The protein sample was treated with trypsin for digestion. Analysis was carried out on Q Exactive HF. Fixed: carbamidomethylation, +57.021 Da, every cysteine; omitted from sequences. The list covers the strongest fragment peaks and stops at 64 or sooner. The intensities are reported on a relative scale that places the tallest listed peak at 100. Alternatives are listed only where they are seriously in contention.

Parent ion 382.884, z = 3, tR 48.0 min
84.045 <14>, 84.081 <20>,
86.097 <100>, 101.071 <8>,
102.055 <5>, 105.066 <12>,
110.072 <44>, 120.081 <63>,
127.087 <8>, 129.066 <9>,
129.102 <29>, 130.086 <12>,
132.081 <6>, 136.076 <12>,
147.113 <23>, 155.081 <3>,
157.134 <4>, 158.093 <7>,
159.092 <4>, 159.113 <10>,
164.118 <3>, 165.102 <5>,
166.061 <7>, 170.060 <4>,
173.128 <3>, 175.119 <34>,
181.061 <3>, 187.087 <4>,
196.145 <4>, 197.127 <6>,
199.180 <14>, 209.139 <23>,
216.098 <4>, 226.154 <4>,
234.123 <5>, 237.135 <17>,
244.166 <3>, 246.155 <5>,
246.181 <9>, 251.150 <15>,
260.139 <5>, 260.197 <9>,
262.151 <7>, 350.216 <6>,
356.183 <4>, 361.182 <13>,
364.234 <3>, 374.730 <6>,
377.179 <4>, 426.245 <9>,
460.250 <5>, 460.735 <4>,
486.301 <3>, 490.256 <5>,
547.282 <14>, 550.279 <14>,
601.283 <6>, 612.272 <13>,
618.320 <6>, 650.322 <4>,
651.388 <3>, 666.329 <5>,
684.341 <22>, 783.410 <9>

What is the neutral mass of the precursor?
The value is 1145.630 Da, the product of (m/z − 1.00728) and 3.

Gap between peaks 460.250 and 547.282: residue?
The distance between the peaks is 87.032, which fits the residue mass of serine (S), 87.032.

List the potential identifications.
#1 LLHVHSVADR	very strong, 99%

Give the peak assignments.
imm(L/I) = 86.097; imm(H) = 110.072; y1-NH3 = 158.093; y1 = 175.119; a2 = 199.180; internal LHV = 350.216; y3 = 361.182; b3 = 364.234; y4 = 460.250; y8 2+ = 460.735; y5 = 547.282; y6-H2O = 666.329; y6 = 684.341; y7 = 783.410

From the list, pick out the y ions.
y1, y3, y4, y5, y6, y7 and y8.

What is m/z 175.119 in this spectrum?
The peak at m/z 175.119 is the ion y1, which here means the last residue (R), charge 1+.

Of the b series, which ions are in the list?
b3.